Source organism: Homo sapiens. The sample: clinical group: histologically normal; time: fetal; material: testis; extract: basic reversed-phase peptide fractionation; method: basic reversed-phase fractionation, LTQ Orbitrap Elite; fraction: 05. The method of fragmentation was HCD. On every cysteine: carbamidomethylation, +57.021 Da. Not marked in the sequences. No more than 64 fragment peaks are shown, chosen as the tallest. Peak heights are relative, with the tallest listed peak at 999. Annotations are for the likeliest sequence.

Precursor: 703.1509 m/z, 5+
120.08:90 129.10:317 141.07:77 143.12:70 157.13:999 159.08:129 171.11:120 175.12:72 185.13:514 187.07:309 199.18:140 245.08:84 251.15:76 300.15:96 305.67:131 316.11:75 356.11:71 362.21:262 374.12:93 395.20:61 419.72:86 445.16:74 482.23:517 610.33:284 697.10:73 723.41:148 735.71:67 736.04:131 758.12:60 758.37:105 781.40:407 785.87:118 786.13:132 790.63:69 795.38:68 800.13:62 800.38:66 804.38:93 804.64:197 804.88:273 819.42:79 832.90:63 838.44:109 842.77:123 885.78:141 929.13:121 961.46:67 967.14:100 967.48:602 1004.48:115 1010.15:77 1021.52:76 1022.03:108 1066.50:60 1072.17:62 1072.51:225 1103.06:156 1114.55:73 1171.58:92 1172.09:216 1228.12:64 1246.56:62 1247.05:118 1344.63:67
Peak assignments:
120.08  immonium F
143.12  internal LG-CO
157.13  a2
159.08  internal GE-CO
171.11  internal LG
175.12  y1
185.13  b2
187.07  internal GE
245.08  internal ED
251.15  internal LH
300.15  internal LGE
305.67  y5^2
316.11  internal GEE
356.11  internal EED-H2O
362.21  y6^2
374.12  internal EED
395.20  y3
419.72  y7^2
445.16  internal DEEA
482.23  y4
610.33  y5
723.41  y6
735.71  y18^3
736.04  y18^3+i
781.40  y19^3
838.44  y7
842.77  y21^3
885.78  y22^3
967.14  y24^3
967.48  y8
1010.15  y25^3
1021.52  y17^2
1022.03  y17^2+i
1072.17  y27^3
1072.51  y27^3+i
1103.06  y18^2
1114.55  y9
1171.58  y19^2
1228.12  y20^2
1344.63  y11
Ranking:
  ALLGEEDEEALHYLTRVEVTEFEDIKSGYR [0.99]
Modifications: none
Chemical formula: C155H239N39O54
Mass error: +0.8 ppm
Bonds covered: 19 of 29
From protein: Protein SET (SET, Q01105)
Residues: 107-136
Protein's organism: Homo sapiens
Observed mass: 3510.718 Da
Residues whose order the peaks leave open: A1-L2, G4-E5, D7-E8, L14-V19, T20-E21, G28-Y29